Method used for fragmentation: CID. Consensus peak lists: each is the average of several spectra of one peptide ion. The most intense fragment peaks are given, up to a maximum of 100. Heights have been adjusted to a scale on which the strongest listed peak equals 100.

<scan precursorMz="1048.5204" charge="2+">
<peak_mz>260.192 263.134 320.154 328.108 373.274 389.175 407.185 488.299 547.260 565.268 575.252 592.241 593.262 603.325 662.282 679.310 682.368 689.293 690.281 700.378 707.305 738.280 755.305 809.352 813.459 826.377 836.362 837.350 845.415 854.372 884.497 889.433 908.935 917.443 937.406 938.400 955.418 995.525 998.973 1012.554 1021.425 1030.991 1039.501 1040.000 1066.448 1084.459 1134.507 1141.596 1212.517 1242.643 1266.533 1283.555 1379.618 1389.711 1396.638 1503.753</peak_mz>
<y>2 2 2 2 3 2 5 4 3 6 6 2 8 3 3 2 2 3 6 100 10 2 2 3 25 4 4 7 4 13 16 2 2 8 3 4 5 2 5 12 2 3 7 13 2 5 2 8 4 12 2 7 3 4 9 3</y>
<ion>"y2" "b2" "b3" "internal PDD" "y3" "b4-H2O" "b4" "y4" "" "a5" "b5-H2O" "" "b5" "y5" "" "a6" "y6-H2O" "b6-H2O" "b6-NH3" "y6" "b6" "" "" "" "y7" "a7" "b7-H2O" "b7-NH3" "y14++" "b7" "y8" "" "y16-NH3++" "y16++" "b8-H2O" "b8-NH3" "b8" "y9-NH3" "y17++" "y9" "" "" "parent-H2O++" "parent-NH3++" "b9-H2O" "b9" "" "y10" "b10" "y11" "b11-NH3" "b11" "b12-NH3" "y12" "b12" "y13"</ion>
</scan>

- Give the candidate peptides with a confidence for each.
  VYGSWNFTEQALPDDLIK
Est. probability: 99%

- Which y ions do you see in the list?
  y2, y3, y4, y5, y6, y7, y8, y9, y10, y11, y12, y13, y14, y16 and y17.

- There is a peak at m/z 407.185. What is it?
  For m/z 407.185, the assignment is b4: the first 4 residues (VYGS), charge 1+.